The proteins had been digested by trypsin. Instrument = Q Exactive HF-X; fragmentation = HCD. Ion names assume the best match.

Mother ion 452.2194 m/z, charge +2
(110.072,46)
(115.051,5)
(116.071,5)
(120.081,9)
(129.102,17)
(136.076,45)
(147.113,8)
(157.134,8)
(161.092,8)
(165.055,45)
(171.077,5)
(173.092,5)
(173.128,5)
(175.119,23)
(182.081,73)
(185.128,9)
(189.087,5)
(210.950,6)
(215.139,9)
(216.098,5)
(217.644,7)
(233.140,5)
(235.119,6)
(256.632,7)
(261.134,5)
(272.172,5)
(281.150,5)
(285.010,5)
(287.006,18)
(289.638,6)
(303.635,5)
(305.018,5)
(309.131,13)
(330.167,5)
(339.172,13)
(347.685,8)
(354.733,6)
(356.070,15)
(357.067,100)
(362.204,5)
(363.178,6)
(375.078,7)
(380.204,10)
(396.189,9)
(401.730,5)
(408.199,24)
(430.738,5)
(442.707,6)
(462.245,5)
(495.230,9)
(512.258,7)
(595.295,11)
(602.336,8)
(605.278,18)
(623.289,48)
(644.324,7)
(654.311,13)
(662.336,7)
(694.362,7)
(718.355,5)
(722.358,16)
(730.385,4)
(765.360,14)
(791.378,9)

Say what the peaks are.
imm. H 110.07; b2 115.05; imm. Y 136.08; y1 182.08; y2 281.15; b7-NH3²⁺ 303.64; b4 309.13; a5 380.20; b5 408.20; b6 495.23; a7 595.30; b7-H2O 605.28; b7 623.29; a8 694.36; b8 722.36

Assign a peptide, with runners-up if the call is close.
GGGHVSQVY
Reliability: 99%

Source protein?
40s ribosomal protein s16 (A0A0F7SWQ1), residues 69 to 77.

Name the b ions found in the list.
b2, b4, b5, b6, b7 and b8.

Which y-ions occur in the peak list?
y1 and y2.

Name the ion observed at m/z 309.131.
m/z 309.131 is b4: the first 4 residues (GGGH), charge 1+.